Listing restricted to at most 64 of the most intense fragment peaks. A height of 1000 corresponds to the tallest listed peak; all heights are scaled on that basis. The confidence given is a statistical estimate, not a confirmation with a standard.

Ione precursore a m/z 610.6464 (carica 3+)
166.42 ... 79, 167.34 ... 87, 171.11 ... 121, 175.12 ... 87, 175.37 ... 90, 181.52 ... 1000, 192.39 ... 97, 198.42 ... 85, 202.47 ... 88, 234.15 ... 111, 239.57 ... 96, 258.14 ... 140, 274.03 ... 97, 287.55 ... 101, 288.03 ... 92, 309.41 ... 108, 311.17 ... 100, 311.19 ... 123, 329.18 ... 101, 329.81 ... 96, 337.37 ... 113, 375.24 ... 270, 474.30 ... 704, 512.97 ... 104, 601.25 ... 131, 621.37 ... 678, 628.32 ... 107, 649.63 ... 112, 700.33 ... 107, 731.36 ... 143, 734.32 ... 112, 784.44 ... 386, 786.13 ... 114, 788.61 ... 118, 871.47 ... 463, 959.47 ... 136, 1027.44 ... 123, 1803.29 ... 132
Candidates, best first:
1. GISAVESSDLSYFVSLR | very high
Modifications: none
Theoretical neutral mass: 1828.9207 Da
Precursor mass error: -1.8 ppm
Share of listed intensity explained: 51%
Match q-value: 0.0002
Protein match: Uncharacterized protein (CHLRE_15g636600v5, A0A2K3CWI5)
Organism: Chlamydomonas reinhardtii
Stretches of unproven order: G1-I2, V5-S8, D9-L10, S15-L16
Ion assignments:
* 175.12 = y1
* 375.24 = y3
* 474.30 = y4
* 621.37 = y5
* 311.19 = y5^2
* 784.44 = y6
* 871.47 = y7
* 171.11 = b2
* 258.14 = b3
* 329.18 = b4
* 731.36 = b8
* 959.47 = b10
* 628.32 = y11-H2O^2
* 311.17 = b4-H2O

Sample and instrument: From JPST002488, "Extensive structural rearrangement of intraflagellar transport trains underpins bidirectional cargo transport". The sample was sourced from Chlamydomonas reinhardtii. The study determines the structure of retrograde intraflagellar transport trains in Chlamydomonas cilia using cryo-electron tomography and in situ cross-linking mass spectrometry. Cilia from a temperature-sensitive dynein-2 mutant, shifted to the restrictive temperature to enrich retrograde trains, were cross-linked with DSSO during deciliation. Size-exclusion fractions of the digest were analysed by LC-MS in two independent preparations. Experimental condition: strain: CC-4422 (dhc1b-3, mt+); genotype: dhc1b-3 temperature-sensitive dynein-2 heavy chain mutant; material: cilia; treatment: 34 °C for 10 hours, in situ DSSO cross-linking; medium: Tris-acetate-phosphate (TAP); extract: DSSO cross-linked peptides, size exclusion chromatography fraction; fraction: SEC C4. Protease used: trypsin. What were the spectra measured on? Orbitrap Eclipse.